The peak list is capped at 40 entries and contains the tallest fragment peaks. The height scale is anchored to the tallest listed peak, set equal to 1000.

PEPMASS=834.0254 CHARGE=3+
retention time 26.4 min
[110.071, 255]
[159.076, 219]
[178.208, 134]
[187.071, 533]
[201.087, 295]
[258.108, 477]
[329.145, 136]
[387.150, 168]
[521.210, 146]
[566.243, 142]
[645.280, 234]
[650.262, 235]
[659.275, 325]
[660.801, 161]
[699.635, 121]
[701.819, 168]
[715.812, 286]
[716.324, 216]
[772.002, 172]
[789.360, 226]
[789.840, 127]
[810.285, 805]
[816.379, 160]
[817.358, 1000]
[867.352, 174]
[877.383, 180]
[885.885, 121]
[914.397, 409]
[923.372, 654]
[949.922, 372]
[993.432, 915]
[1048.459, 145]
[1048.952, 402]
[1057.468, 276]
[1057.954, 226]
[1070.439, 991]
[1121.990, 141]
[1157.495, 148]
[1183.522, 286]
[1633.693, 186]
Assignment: GEAEQSAGHPSEHLFIC(+57.02)EEC(+57.02)GR 99%
Modified residues: carbamidomethylation on C17 and carbamidomethylation on C20
Calculated monoisotopic mass: 2499.0543 Da
Matched intensity: 91%
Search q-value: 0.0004
Precursor neutral mass: 2499.054 Da
Stretches of unproven order: G1-E2, P10-E12, E19-R22
Identified fragments: 817.358 [y_13^2]; 1070.439 [y_8]; 993.432 [y_17^2]; 810.285 [y_6]; 923.372 [y_7]; 187.071 [b_2]; 258.108 [b_3]; 914.397 [y_15^2]; 1048.952 [y_18-NH3^2]; 949.922 [y_16^2]; 659.275 [b_13^2]; 201.087 [int(EA)]; 1183.522 [y_9]; 715.812 [b_14^2]; 1057.468 [y_18^2]; 110.071 [immonium H]; 650.262 [y_5]; 1057.954 [y_18^2 isotope]; 789.360 [b_15^2]; 159.076 [a_2]; 716.324 [b_14^2 isotope]; 1633.693 [y_13]; 877.383 [y_14-NH3^2]; 867.352 [b_9]; 772.002 [y_20^3]; 387.150 [b_4]; 660.801 [y_10^2]; 1157.495 [y_20^2]; 521.210 [y_4]; 1048.459 [y_18-H2O^2]; 1121.990 [y_19^2]; 329.145 [int(AEQ)]; 885.885 [y_14^2]

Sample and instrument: The sample: run type: standard; material: synthetic tryptic peptide pool. Instrument used: Orbitrap Fusion ETD. Fragmentation used: HCD. Source: synthetic peptides.